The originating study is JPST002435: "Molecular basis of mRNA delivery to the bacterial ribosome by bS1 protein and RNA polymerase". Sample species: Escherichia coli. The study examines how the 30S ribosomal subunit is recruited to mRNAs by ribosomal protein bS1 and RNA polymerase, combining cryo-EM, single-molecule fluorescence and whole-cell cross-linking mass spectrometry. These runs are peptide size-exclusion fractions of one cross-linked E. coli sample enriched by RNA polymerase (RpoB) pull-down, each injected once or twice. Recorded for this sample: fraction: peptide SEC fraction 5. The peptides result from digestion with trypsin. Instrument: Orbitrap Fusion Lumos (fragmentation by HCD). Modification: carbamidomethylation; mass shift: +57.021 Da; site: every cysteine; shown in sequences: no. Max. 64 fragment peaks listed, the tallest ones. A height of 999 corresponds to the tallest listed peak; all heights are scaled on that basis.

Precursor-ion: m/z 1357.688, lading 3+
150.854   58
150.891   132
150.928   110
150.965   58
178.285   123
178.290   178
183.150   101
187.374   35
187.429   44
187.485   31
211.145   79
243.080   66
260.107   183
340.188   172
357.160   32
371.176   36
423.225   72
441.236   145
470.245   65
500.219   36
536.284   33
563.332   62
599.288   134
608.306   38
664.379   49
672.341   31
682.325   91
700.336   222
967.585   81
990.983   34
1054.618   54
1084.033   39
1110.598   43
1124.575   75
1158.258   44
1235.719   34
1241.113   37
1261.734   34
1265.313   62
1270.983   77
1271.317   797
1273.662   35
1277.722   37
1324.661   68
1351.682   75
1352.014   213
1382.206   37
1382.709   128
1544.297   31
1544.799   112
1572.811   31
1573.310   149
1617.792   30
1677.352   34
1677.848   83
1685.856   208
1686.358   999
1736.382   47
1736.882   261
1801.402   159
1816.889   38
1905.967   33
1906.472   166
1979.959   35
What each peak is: y4 = 563.332, y5 = 664.379, y9 = 1110.598, y10 = 1273.662, y13 = 1617.792, y15 = 1816.889, y16 = 1979.959, y21++ = 1241.113, y24++ = 1382.709, y27++ = 1544.799, y28++ = 1573.310, y30++ = 1686.358, y31++ = 1736.882, y32++ = 1801.402, y34++ = 1906.472, y34+++ = 1271.317, y35+++ = 1324.661, b2 = 260.107, b3 = 357.160, b4 = 470.245, b5 = 599.288, b6 = 700.336, b18 = 1905.967, y30-H2O++ = 1677.352, y30-NH3++ = 1677.848, b6-H2O = 682.325, b15-H2O = 1572.811, a6 = 672.341, parent-H2O+++ = 1351.682, parent-NH3+++ = 1352.014, internal PI-CO = 183.150, internal PI = 211.145, internal PIE = 340.188, internal CPI = 371.176, internal PIET = 441.236, internal CPIE = 500.219, internal PEGPNI = 608.306
First choice: VCPIETPEGPNIGLIN[Deamidated]SLSVYAQTNEYGFLETPYRK - tentative, 50%; alternatively VCPIETPEGPNIGLINSLSVYAQTNEYGFLETPYRK as its M+1 isotope - speculative, 20%; alternatively VCPIETPEGPN[Deamidated]IGLINSLSVYAQTNEYGFLETPYRK - speculative, 10%